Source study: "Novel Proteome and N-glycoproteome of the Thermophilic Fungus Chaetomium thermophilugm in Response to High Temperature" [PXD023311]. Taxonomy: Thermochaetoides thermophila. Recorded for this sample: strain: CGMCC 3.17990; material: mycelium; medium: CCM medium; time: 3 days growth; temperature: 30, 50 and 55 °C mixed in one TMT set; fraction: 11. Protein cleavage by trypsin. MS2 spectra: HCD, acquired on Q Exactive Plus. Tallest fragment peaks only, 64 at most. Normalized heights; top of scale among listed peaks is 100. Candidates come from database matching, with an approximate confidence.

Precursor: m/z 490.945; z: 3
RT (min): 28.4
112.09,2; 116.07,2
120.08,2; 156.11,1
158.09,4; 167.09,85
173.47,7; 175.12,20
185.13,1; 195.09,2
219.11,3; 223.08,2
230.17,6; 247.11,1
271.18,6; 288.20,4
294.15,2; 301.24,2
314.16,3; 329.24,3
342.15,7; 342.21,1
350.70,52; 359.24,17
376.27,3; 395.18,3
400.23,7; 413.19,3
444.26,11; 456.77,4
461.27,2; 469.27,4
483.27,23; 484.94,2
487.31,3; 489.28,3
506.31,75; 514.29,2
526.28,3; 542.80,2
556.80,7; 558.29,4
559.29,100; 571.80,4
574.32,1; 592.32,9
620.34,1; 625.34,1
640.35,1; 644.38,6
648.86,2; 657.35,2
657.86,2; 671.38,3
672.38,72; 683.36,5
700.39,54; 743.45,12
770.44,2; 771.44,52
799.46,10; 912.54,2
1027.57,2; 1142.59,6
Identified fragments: y1 +R 175.12 | y2 +L 288.20 | y3 +A 359.24 | y4 +F 506.31 | y5 +H[Carbamidomethyl] 700.39 | y5^2 350.70 | y6 +V 799.46 | y6^2 400.23 | y7 +L 912.54 | y7^2 456.77 | y8 +D 1027.57 | y8^2 514.29 | y9 +D 1142.59 | y9^2 571.80 | b1 +[TMT6plex]-V 329.24 | b2 +D 444.26 | b3 +D 559.29 | b4 +L 672.38 | b5 +V 771.44 | b6^2 +H[Carbamidomethyl] 483.27 | b7^2 +F 556.80 | b8^2 +A 592.32 | b9^2 +L 648.86 | y1-17 158.09 | y2-17 271.18 | y3-17 342.21 | y4-17 489.28 | y5-17 683.36 | a1 301.24 | a4 644.38 | a5 743.45 | precursor-18^3 484.94 | AL internal 185.13 | FA internal 219.11 | VH[Carbamidomethyl] internal 294.15 | H[Carbamidomethyl]F-28 internal 314.16 | H[Carbamidomethyl]F internal 342.15 | H[Carbamidomethyl]FA internal 413.19 | H[Carbamidomethyl]FAL internal 526.28 | imm(R-17) 112.09 | imm(F) 120.08 | whole tag 230.17
Assignment: [TMT6plex]-VDDLVH[Carbamidomethyl]FALR
Estimated confidence: highly likely
Mods: a TMT 6/10/11-plex tag on the N-terminus and carbamidomethylation on H6
Bonds covered: 9 of 9
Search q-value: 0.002
Protein match: mitochondrial processing peptidase (CTHT_0055060, G0SBW8)
Organism: Chaetomium thermophilum
Neutral mass: 1469.813 Da
Residues the ladder does not order: none